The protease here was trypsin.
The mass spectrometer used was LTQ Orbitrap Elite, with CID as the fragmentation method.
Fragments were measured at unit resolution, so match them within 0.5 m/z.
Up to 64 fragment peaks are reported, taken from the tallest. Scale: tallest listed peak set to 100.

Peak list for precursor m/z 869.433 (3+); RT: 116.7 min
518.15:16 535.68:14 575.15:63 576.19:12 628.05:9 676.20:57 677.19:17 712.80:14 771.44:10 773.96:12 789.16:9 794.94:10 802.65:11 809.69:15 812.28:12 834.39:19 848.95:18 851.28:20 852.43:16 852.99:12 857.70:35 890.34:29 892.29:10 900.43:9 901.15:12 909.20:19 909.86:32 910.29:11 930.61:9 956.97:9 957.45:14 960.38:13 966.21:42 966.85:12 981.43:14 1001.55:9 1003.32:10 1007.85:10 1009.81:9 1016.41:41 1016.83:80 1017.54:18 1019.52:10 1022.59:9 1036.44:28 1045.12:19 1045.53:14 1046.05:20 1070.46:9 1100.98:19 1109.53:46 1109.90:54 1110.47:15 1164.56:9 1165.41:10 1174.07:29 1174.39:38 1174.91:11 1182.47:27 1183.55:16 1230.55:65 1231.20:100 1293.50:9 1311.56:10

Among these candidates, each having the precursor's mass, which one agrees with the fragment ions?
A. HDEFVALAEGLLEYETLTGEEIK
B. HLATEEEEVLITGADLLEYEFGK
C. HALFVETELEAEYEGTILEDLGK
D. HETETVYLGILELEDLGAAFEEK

Answer: A
Matched ions (b and y): 19 for A, 3 for B, 4 for C and 4 for D.

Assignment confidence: 99%
Peak identities:
ion	m/z
y4	518.15
y5	575.15
y6	676.20
y8	890.34
y9	1019.52
y11	1311.56
b7	812.28
b16++	909.86
b17++	966.21
b18++	1016.83
b19++	1045.12
b20++	1109.90
b21++	1174.39
b22++	1230.55
b16-H2O++	900.43
b17-H2O++	956.97
y12++ or b13++	712.80
y10 or b11	1182.47
y5 iso1	576.19
y6 iso1	677.19